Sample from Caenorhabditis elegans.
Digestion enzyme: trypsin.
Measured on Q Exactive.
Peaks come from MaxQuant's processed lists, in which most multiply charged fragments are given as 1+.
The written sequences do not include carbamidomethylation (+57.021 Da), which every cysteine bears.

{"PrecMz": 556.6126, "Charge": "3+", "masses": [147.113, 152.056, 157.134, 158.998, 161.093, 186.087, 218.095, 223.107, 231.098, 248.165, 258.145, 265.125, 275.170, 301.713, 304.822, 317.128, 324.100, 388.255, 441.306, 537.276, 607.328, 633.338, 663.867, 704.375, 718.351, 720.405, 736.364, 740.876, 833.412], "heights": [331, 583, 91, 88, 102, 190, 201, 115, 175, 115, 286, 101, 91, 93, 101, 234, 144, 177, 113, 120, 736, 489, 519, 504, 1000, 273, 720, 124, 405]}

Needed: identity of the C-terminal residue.
Lysine (K)

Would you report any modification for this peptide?
Negative.

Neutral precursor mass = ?
1666.816 Da, i.e. (m/z − 1.00728) × 3.

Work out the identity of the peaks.
147.113 y1 +K | 275.170 y2 +Q | 388.255 y3 +I | 633.338 y5 +NM | 704.375 y6 +A | 736.364 b7 | 833.412 b8 +P | 258.145 y2-NH3 | 718.351 b7-H2O | 186.087 int AN | 317.128 int MAN

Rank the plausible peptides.
EVLHAADPMANMIQK [0.99]

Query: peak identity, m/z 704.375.
At m/z 704.375: y6, corresponding to the last 6 residues (ANMIQK), charge 1+.

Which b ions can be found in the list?
b7 and b8.